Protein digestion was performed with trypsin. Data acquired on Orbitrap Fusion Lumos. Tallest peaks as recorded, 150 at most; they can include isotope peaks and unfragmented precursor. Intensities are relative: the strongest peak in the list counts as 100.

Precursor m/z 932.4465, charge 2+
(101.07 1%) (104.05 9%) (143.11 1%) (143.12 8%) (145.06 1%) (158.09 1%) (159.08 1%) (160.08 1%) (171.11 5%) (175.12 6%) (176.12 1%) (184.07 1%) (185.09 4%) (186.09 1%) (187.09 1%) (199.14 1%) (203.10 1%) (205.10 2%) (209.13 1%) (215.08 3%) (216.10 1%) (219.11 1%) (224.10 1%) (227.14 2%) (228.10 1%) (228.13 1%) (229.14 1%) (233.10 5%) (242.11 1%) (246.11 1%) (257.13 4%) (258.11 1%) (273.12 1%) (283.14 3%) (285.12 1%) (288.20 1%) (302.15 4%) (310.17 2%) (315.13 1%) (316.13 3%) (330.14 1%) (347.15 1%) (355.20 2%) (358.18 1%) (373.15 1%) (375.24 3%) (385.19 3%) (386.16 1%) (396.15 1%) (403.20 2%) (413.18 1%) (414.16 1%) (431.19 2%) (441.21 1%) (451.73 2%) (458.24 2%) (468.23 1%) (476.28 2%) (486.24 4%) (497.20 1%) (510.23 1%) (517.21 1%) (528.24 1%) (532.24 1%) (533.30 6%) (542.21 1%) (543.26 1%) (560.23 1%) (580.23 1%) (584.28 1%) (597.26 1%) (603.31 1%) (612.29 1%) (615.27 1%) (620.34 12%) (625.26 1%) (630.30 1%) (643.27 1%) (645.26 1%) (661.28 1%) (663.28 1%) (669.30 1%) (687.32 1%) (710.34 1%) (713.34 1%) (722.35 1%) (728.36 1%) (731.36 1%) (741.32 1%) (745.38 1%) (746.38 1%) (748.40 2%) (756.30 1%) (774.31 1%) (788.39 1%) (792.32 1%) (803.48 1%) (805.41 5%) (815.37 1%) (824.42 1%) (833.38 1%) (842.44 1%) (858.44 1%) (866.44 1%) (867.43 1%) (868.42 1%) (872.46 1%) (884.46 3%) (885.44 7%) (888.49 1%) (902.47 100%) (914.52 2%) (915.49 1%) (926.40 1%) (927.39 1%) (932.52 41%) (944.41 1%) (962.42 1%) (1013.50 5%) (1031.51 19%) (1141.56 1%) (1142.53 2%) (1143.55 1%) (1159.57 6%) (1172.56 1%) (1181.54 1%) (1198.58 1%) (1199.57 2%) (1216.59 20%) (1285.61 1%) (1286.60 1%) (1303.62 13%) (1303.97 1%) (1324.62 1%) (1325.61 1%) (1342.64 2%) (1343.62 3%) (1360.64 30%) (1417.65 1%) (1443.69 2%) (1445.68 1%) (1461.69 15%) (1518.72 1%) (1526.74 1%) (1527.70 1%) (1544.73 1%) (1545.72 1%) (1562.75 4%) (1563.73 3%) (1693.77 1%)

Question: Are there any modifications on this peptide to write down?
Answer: No modifications to list.

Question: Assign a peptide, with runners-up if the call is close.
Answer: GIMTTGSGQEPGQSGTSLR
Match probability: 99%
Also possible: nothing close

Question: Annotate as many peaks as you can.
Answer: 902.47 y9 | 1360.64 y14 | 1216.59 y12 | 1031.51 y10 | 1461.69 y15 | 1303.62 y13 | 620.34 y6 | 104.05 Imm-M | 143.12 a2 | 885.44 y9-NH3 | 1159.57 y11 | 175.12 y1 | 533.30 y5 | 233.10 int(MT) | 805.41 y8 | 1013.50 y10-H2O | 171.11 b2 | 486.24 b5-H2O | 1562.75 y16 | 185.09 int(TT-H2O) | 302.15 b3 | 215.08 int(MT-H2O) | 385.19 b4-H2O | 884.46 y9-H2O | 375.24 y3 | 1343.62 y14-NH3 | 283.14 int(PGQ) | 403.20 b4 | 205.10 int(MT-CO) | 748.40 y7 | 1342.64 y14-H2O | 1142.53 y11-NH3 | 1199.57 y12-NH3 | 451.73 y9^2 | 476.28 y4 | 288.20 y2 | 186.09 int(GQ) | 258.11 int(QE) | 815.37 b9-H2O | 1693.77 y17 | 630.30 b7-H2O | 330.14 int(GSGQ) | 528.24 int(PGQSGT) | 1544.73 y16-H2O | 1285.61 y13-H2O | 273.12 int(SGQ) | 159.08 int(TG) | 543.26 b6-H2O | 1198.58 y12-H2O | 315.13 int(GQE) | 1141.56 y11-H2O | 722.35 y15-H2O^2 | 203.10 int(TT) | 1545.72 y16-H2O+i | 962.42 b10 | 158.09 y1-NH3 | 603.31 y6-NH3 | 944.41 b10-H2O | 145.06 int(GS) | 101.07 Imm-Q | 246.11 int(TGS) | 228.10 int(TGS-H2O) | 833.38 b9 | 176.12 y1+i | 788.39 y8-NH3 | 216.10 int(QS) | 187.09 int(GQ)+i